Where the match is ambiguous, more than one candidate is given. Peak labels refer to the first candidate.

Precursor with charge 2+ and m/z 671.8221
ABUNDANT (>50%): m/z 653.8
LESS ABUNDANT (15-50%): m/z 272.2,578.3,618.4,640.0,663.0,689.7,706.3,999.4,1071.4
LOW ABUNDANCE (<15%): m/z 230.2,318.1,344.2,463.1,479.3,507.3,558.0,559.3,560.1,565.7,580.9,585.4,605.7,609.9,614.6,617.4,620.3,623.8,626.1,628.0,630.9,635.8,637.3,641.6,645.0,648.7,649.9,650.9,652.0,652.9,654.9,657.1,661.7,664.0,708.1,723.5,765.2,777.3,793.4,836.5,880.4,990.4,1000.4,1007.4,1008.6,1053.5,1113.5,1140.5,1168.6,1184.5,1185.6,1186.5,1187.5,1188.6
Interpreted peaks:
637.3,y5
836.5,y7
999.4,y8
344.2,b1
507.3,b2
578.3,b3
706.3,b4
793.4,b5
880.4,b6
1168.6,b8
318.1,y2-NH3
620.3,y5-NH3
479.3,a2
663.0,precursor-H2O++
1000.4,y8 13C
Candidate: (tmt)-NYAQSSQC(cam)R (secure)
Elemental formula: C51[13C]4H88N17[15N]O19S | Theoretical neutral mass: 1341.6298 Da | Mass error: -0.1 ppm | Explained intensity: 29% | Backbone bonds with an ion: 7 of 8 | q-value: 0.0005 | Neutral mass: 1341.630 Da | Peptide ends: one end was not made by the enzyme | Residues whose order the peaks leave open: Q7-C8

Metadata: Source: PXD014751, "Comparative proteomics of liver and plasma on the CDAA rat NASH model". organism=Rattus norvegicus. Experimental condition: strain: Han Wistar (RjHan:WI); time: 12 weeks on diet; diet: CDAA and CSAA animals mixed in one TMT plex. Enzymatic digestion was performed using trypsin. The mass spectrometer used was Orbitrap Fusion Lumos, with CID as the fragmentation method. Expect fragment mass errors of up to 0.5 m/z.